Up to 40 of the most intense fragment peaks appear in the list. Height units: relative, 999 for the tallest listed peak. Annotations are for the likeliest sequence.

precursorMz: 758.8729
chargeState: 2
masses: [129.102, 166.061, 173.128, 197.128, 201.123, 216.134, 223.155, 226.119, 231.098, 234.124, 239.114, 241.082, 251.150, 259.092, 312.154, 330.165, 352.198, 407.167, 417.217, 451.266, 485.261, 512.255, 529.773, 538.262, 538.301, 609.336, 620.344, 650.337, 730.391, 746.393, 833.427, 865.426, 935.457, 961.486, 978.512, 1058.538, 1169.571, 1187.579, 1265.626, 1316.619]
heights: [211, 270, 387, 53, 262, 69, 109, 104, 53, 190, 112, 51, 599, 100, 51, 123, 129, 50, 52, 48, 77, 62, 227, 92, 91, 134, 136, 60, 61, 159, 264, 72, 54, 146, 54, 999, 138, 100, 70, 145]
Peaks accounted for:
y3: 451.266
y4: 538.301
y5: 609.336
y6: 746.393
y7: 833.427
y7^2+: 417.217
y8: 961.486
y9: 1058.538
y9^2+: 529.773
y10: 1187.579
y11: 1316.619
b2: 201.123
b3: 330.165
y10-H2O: 1169.571
b3-H2O: 312.154
a2: 173.128
int(PQ): 226.119
int(EE-CO): 231.098
int(EE-H2O): 241.082
int(EE): 259.092
Ranked matches:
#1 SLEEPQSHASRIY (firm, 99%)
Modifications: none | Precursor error: -0.3 ppm | Bonds covered: 9 of 12 | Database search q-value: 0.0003 | Protein match: Heat shock protein 90 (hsp-90, Q18688) | Protein positions: 647-659 | Neutral mass: 1515.731 Da

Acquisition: Sample species: Caenorhabditis elegans. Recorded for this sample: strain: syp-4::ha(ie29); gfp::cosa-1(meIs8); genotype: HA-tagged SYP-4, GFP-tagged COSA-1; material: meiotic nuclei from germline; time: young adult (48 hours after L1); medium: peptone-enriched nematode growth medium with E. coli OP50; treatment: bait: anti-HA antibody (SYP-4::HA); extract: anti-HA immunoprecipitation, in-gel digestion. Digestion: chymotrypsin.